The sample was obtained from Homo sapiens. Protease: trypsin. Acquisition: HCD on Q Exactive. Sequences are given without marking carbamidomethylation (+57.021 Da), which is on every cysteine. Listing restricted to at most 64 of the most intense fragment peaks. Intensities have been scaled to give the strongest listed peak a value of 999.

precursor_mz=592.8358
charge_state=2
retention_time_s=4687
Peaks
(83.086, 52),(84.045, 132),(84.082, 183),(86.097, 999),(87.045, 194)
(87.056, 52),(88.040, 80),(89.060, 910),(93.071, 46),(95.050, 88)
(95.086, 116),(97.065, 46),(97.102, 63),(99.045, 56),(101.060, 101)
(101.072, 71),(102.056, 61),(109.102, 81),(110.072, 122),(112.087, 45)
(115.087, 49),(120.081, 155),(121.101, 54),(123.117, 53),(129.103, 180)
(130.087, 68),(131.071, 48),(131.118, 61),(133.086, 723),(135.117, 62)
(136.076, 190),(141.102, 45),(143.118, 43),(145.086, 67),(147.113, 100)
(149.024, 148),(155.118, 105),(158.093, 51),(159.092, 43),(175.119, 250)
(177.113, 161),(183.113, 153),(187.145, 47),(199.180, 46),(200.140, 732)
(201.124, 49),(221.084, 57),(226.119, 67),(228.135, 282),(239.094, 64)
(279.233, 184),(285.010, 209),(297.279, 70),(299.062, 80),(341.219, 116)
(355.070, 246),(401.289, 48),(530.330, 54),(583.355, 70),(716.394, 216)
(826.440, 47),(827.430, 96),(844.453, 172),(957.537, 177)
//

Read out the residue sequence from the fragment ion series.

Charge 2+ and m/z 592.8358 put the neutral mass of the precursor at 1183.657 Da.

For the y series, read from the C-terminus and start from water plus a proton (19.018):
y1 175.119: +156.101 = R
y3 401.289: +226.170 = maybe L/I + L/I
y4 530.330: +129.041 = E
y? 716.394: +186.064 = a gap that could be W, or A + D, or E + G
y? 844.453: +128.059 = Q
y? 957.537: +113.084 = L/I
The last y ion falls 227.13 short of MH+, which corresponds to a gap that could be A + R, or L/I + N, or Q + V

The b ladder begins at 1.007 (a proton) and is read from the N-terminus:
b2 228.135: +227.128 = a gap that could be A + R, or L/I + N, or Q + V
b3 341.219: +113.084 = L/I

Reading, N- to C-terminus: [gap 227.128]LQ[gap 186.064]E[gap 226.170]R (unresolved stretches are given as masses). L stands for leucine or isoleucine, which have the same mass.

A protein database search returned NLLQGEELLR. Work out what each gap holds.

Gap 227.128 -> NL (227.127)
Gap 186.064 -> GE (186.064)
Gap 226.170 -> LL (226.168)
Whole peptide: calculated 1183.656 Da, measured 1183.657.

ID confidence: secure
Marked peaks:
175.119: y1
401.289: y3
530.330: y4
716.394: y6
844.453: y7
957.537: y8
228.135: b2
341.219: b3
158.093: y1-NH3
826.440: y7-H2O
827.430: y7-NH3
87.056: a1
200.140: a2
84.045: immonium E-H2O
86.097: immonium L/I
101.072: immonium Q
102.056: immonium E
112.087: immonium R-NH3